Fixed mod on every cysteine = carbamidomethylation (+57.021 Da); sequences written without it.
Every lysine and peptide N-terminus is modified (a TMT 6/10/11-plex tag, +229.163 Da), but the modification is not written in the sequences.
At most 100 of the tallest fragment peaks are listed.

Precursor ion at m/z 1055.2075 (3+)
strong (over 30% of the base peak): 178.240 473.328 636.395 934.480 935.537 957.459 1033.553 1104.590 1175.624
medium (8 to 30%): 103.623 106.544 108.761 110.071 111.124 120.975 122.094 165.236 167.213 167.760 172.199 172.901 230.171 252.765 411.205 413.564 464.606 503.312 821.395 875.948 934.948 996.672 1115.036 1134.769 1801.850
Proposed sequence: EGGQYGLVAACAAGGQGHAMIVEAYPK
Match confidence: 0.90
Matched intensity: 54%
Bond coverage: 9 of 26
From protein: Trifunctional enzyme subunit beta, mitochondrial (HADHB, A0ABI7XL76)
Position in protein: 483-509
Species: Felis catus
Neutral mass: 3162.601 Da
Explained peaks:
  110.071 imm. H
  230.171 whole tag
  473.328 y2
  636.395 y3
  821.395 b6
  934.480 b7
  935.537 y6
  957.459 b18^2
  1033.553 b8
  1104.590 b9
  1115.036 b21^2
  1175.624 b10

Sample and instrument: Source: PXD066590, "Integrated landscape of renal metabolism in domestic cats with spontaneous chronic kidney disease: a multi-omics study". Derived from Felis catus. The peptides come from proteins digested with trypsin. Measured on Orbitrap Fusion Lumos.